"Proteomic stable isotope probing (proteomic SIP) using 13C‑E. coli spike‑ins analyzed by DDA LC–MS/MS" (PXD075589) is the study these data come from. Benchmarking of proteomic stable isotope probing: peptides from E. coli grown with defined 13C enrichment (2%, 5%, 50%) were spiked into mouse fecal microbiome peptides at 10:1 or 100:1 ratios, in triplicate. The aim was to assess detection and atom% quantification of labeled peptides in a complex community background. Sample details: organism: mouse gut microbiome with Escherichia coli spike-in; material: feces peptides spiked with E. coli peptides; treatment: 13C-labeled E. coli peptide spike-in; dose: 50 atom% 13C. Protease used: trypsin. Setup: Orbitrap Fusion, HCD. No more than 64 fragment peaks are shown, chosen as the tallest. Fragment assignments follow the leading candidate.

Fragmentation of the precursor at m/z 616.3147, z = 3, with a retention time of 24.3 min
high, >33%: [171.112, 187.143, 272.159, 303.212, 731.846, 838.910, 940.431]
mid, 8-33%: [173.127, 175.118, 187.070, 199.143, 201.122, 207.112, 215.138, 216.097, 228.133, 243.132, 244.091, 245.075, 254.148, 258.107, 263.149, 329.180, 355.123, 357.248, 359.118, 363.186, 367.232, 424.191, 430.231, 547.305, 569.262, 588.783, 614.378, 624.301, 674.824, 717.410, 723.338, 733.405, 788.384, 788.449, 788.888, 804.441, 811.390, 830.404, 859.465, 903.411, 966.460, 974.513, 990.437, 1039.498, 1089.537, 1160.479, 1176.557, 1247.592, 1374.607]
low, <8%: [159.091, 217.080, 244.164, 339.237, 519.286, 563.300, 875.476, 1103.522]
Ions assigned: y_2 at 303.21, y_14²⁺ at 838.91, y_12²⁺ at 731.85, internal-IT-CO at 187.14, b_2 at 171.11, y_7 at 940.43, b_3 at 272.16, y_1 at 175.12, internal-IT at 215.14, y_13²⁺ 13C at 788.89, y_8 at 1039.50, y_13²⁺ at 788.38, b_3-H2O at 254.15, y_9 at 1176.56, y_6 at 811.39, y_12-NH3²⁺ at 723.34, y_11²⁺ at 674.82, y_9²⁺ at 588.78, internal-IN at 228.13, y_10²⁺ at 624.30, internal-NT at 216.10, b_4-H2O at 367.23, y_14-NH3²⁺ at 830.40, y_10 at 1247.59, internal-TIN at 329.18, internal-NTAH at 424.19, a_3 at 244.16, y_4 at 519.29, internal-TD at 217.08
Putative peptide: GITINTAHVEYQ[Deamidated]TDKR
Confidence: secure
Calculated mass: 1845.9221 Da; Precursor mass error: +0.1 ppm; Share of listed intensity explained: 63%; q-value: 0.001; Neutral mass: 1845.922 Da; Stretches of unproven order: G1-I2, Y11-Q12, T13-D14